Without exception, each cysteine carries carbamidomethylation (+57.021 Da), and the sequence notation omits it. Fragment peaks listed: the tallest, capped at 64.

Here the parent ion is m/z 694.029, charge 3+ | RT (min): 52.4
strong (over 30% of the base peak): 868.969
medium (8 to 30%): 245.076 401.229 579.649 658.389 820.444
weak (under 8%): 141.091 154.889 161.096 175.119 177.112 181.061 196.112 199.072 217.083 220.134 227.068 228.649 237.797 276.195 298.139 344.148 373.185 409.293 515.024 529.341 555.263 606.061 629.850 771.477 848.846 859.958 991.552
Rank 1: EDVPSERYLGYLEQLLR (0.99)
Mods: none
Molecular formula: C93H146N24O30
Backbone bonds with an ion: 8 of 16
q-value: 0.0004
Protein: Alpha-S1-casein (CSN1S1, P02662)
Residues: 99-115
Species: Bos taurus
Precursor neutral mass: 2079.065 Da
Stretches of unproven order: E1-D2, S5-L9, G10-Y11, Q14-L16
Peak assignments: [(175.119, "y1+"), (217.083, "a2+"), (227.068, "b2-H2O+"), (245.076, "b2+"), (344.148, "b3+"), (373.185, "int SER"), (529.341, "y4+"), (579.649, "y14+++"), (658.389, "y5+"), (771.477, "y6+"), (820.444, "y13++"), (859.958, "y14-H2O++"), (868.969, "y14++"), (991.552, "y8+")]

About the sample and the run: The sample material stems from Arabidopsis thaliana. Peptides were produced with trypsin as the protease.